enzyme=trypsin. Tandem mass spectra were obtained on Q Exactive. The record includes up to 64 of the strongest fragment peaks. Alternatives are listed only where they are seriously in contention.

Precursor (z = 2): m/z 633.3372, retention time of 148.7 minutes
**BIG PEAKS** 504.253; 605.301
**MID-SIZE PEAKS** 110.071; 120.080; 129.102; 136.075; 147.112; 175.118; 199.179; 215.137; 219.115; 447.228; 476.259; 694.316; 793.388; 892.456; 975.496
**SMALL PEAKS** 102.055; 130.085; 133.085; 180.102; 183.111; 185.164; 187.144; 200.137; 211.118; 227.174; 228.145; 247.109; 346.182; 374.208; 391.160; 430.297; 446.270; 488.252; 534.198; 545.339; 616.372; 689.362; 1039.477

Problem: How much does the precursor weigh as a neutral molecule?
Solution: Applying (m/z − 1.00728) × 2 yields 1264.660 Da.

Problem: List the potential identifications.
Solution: LLM(+15.99)VVC(+45.99)DGLIK
Conf.: 99%
Runners-up: none in contention

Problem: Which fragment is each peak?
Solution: 129.102 y1-18 | 130.085 y1-17 | 147.112 y1 | 199.179 a2 | 227.174 b2 | 374.208 b3 | 430.297 y4 | 694.316 y6 | 793.388 y7 | 892.456 y8 | 975.496 y9-64

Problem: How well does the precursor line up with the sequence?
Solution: The m/z should be 633.3369 in theory, so the error is +0.4 ppm.

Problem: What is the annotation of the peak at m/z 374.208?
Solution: The ion at m/z 374.208 is b3, corresponding to the first 3 residues (LLM), charge 1+.

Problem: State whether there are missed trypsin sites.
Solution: None were missed.

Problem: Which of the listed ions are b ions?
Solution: b2 and b3.